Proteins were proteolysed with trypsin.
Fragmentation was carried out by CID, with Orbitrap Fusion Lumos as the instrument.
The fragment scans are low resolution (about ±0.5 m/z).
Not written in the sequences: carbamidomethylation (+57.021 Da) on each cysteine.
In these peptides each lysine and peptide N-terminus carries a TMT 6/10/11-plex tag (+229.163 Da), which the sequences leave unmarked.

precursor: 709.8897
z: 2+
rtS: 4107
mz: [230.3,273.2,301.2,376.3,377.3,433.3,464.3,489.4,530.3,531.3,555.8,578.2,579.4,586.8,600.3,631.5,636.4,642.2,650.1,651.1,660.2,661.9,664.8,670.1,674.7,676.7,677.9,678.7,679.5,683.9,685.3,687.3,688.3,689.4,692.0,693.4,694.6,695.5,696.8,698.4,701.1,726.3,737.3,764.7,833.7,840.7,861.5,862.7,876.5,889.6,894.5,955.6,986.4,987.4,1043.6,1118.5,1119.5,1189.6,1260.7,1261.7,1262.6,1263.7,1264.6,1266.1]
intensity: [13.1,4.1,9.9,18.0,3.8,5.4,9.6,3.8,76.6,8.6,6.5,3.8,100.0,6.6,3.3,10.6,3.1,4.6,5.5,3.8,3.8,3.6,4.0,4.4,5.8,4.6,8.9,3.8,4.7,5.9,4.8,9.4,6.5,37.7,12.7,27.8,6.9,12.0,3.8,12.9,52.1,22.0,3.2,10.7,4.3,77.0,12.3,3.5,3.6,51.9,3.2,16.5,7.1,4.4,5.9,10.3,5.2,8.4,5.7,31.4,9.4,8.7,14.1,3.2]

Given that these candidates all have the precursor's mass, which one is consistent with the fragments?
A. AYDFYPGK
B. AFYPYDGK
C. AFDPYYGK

A; AYDFYPGK. b and y ions matched in the spectrum: 14 for A, 6 for B and 7 for C.

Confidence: 0.99
Fragment matches: 376.3 [y1], 433.3 [y2], 530.3 [y3], 693.4 [y4], 840.7 [y5], 955.6 [y6], 1118.5 [y7], 301.2 [b1], 464.3 [b2], 579.4 [b3], 726.3 [b4], 889.6 [b5], 986.4 [b6], 1043.6 [b7], 273.2 [a1], 698.4 [a4], 861.5 [a5], 701.1 [precursor-H2O^2], 377.3 [y1+i], 531.3 [y3+i], 694.6 [y4+i], 987.4 [b6+i], 1119.5 [y7+i]